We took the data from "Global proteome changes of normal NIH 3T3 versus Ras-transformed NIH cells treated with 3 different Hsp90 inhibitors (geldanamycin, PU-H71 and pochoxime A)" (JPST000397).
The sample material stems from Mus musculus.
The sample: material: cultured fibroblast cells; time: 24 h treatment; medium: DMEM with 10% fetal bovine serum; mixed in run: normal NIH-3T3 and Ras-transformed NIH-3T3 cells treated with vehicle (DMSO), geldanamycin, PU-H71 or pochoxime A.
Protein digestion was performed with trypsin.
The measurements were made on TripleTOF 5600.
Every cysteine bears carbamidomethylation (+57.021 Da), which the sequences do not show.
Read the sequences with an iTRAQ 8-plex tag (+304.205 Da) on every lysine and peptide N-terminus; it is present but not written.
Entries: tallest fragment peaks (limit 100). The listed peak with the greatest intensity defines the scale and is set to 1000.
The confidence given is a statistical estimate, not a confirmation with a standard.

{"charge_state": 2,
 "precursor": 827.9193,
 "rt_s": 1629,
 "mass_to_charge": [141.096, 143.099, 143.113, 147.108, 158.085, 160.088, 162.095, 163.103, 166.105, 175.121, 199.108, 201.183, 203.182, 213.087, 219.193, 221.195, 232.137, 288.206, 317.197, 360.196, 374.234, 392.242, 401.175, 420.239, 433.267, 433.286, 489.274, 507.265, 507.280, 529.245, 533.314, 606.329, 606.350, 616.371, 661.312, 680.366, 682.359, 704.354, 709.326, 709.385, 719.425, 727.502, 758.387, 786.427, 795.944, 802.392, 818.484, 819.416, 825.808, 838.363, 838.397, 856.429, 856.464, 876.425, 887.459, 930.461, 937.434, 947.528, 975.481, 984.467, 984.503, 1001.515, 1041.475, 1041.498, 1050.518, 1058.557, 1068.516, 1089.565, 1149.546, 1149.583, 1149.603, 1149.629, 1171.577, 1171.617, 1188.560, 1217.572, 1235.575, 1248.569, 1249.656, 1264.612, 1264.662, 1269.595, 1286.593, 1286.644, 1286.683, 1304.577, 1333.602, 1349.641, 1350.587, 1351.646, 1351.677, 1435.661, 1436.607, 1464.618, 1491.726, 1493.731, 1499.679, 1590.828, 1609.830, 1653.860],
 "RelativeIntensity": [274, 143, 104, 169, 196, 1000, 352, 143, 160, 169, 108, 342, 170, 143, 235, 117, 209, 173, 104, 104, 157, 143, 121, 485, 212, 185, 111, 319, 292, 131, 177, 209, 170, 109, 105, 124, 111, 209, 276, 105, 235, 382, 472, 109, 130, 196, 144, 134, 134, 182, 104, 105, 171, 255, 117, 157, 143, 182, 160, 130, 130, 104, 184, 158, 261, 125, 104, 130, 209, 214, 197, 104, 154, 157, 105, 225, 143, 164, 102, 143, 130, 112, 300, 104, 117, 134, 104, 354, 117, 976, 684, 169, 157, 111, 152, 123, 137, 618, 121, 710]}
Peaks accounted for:
  175.121 y1
  288.206 y2
  392.242 a1
  420.239 b1
  533.314 b2
  680.366 b3
  704.354 y6
  819.416 parent-17(2+)
  975.481 y9
  1217.572 y11-18
  1235.575 y11
  1349.641 b10-18
Candidates: {"DLM[Oxidation]VGDEASELR": 0.90}
Modifications: oxidation on M3
Calculated monoisotopic mass: 1653.8187 Da
Explained intensity: 12%
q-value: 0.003
Precursor neutral mass: 1653.824 Da
Probably co-isolated: SDVLVEYQGEGR (2+), giving y6 709.326, b4 719.425, y8 937.434, y9 1050.518, y11 1264.612